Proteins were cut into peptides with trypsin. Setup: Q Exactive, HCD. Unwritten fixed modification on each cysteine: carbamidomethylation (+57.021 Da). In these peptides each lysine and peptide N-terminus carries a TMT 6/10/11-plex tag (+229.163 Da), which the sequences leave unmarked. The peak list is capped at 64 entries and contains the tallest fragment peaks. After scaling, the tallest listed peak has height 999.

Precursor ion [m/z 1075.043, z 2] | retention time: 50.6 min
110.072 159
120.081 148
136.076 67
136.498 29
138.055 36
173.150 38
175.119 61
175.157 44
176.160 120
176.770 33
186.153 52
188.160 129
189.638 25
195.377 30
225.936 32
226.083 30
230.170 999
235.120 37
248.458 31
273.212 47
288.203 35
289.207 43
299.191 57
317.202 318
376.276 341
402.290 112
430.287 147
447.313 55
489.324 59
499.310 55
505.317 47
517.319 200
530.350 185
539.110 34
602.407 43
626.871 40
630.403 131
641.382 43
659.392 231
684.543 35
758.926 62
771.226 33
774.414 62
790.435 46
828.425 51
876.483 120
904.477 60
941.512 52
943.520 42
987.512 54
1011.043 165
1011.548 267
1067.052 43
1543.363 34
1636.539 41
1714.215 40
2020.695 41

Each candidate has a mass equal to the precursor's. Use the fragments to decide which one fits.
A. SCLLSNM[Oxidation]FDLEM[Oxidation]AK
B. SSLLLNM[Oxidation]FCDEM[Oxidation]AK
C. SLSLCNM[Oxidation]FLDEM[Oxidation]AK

SLSLCNM[Oxidation]FLDEM[Oxidation]AK, listed as C. Looking at matched b and y ions, we get 5 for A, 5 for B and 8 for C.

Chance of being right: 99%
Ion assignments: 376.276: y(1), 447.313: y(2), 317.202: b(1), 430.287: b(2), 517.319: b(3), 630.403: b(4), 790.435: b(5), 904.477: b(6), 530.350: y(3)-CH4SO, 659.392: y(4)-CH4SO, 499.310: b(3)-H2O, 987.512: b(7)-CH4SO, 289.207: a(1), 402.290: a(2), 489.324: a(3), 602.407: a(4), 876.483: a(6), 120.081: imm F, 230.170: cleaved tag